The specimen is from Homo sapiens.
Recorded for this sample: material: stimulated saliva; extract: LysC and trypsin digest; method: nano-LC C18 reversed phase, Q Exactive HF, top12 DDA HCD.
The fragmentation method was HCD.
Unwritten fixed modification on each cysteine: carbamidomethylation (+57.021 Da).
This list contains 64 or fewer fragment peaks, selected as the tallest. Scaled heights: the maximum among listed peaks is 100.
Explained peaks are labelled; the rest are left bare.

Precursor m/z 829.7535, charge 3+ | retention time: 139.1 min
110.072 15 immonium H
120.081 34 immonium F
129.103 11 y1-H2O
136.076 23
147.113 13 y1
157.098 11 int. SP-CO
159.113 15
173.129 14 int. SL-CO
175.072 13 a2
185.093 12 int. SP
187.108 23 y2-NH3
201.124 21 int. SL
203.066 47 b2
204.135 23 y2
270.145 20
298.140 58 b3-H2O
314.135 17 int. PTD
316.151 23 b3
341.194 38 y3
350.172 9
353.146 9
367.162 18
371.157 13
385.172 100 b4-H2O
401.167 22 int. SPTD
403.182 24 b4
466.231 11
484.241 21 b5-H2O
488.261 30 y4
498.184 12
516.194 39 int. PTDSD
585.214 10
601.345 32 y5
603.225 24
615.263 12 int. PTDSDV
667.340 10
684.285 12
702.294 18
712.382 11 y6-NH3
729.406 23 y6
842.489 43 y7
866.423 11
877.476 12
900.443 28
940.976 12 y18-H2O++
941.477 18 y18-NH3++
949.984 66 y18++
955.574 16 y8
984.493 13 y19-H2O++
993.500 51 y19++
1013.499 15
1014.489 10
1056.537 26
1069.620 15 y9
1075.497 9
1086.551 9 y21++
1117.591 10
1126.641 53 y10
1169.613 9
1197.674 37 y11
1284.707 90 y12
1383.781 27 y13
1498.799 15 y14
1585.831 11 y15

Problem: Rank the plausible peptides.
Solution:
#1 DSLSVSPTDSDVSAGNILQLFHGK, probability 0.99